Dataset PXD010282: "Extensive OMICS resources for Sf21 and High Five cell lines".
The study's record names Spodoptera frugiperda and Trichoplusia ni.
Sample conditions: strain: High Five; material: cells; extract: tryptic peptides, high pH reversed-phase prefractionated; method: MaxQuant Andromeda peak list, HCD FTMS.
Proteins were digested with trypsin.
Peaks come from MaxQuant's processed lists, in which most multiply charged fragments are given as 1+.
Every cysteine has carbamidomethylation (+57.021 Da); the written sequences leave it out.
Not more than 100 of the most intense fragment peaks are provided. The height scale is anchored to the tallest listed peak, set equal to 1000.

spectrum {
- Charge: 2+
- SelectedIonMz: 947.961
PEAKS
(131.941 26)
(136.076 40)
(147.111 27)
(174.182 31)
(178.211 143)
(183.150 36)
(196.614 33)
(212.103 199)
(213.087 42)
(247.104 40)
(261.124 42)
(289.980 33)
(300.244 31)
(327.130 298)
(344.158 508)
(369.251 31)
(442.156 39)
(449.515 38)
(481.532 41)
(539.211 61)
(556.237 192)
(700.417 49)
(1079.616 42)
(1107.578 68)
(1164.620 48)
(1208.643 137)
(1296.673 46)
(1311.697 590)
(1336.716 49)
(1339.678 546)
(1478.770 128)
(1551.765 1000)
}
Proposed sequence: YPLAVRPFYTMPDPNN 90%
Monoisotopic mass: 1893.9084 Da
Matched intensity: 82%
Bonds covered: 6 of 15
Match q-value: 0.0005
Precursor neutral mass: 1893.907 Da
Termini: one end was not made by the enzyme
Explained peaks: b13 1551.77, a11 1311.70, b11 1339.68, y3 344.16, y3-17 327.13, internal PN 212.10, y5 556.24, b10 1208.64, y5-17 539.21, b6 700.42, internal PD 213.09, b2 261.12, y2 247.10, imm Y 136.08, y4-17 442.16